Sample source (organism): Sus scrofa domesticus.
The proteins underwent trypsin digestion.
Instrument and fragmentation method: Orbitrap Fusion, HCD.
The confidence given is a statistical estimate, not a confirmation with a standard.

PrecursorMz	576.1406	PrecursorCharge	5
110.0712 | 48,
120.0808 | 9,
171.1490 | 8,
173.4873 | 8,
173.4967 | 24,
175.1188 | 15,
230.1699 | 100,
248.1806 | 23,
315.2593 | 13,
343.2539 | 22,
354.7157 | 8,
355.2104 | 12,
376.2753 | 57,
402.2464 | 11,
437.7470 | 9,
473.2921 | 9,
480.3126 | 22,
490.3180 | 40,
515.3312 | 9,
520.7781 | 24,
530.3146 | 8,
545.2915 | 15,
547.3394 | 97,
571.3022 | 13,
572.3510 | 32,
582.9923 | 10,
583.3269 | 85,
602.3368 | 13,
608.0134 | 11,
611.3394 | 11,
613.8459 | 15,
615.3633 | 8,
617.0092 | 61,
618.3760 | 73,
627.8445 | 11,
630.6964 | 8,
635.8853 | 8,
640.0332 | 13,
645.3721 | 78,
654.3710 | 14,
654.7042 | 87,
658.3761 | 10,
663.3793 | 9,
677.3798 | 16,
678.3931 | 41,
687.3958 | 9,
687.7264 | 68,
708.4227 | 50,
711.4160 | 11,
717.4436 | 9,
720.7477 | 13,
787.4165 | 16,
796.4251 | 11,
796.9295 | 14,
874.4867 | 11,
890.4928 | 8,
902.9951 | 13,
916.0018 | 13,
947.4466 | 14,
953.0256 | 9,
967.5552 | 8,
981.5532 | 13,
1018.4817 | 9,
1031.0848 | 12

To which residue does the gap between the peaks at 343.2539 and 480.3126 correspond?
Subtraction gives 137.0587, which matches the residue mass of histidine (H) (137.0589).

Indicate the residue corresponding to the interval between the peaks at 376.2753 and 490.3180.
Subtraction gives 114.0427, which matches the residue mass of asparagine (N) (114.0429).

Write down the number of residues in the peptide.
Residues: 20.

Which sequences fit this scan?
{"[TMT6plex]-IHLDC[Carbamidomethyl]PGRK[TMT6plex]PDTIVVVAGNK[TMT6plex]": "firm, 99%"}

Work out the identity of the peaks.
| m/z | ion |
|---|---|
| 376.2753 | y1 |
| 490.3180 | y2 |
| 547.3394 | y3 |
| 618.3760 | y4 |
| 717.4436 | y5 |
| 343.2539 | b1 |
| 480.3126 | b2 |
| 708.4227 | b4 |
| 354.7157 | b4++ |
| 874.4867 | b11++ |
| 583.3269 | b11+++ |
| 617.0092 | b12+++ |
| 981.5532 | b13++ |
| 654.7042 | b13+++ |
| 1031.0848 | b14++ |
| 687.7264 | b14+++ |
| 720.7477 | b15+++ |
| 473.2921 | y2-NH3 |
| 530.3146 | y3-NH3 |
| 916.0018 | b12-H2O++ |
| 315.2593 | a1 |
| 110.0712 | immonium H |
| 230.1699 | whole tag |
Probably co-isolated: [TMT6plex]-EWIEC[Carbamidomethyl]AHGIGGIR, 3+, precursor 576.30. Ions: y1 175.1188, y4 402.2464, y5 515.3312, b2 545.2915, y6 572.3510, b3 658.3761, b4 787.4165, b5 947.4466, b6 1018.4817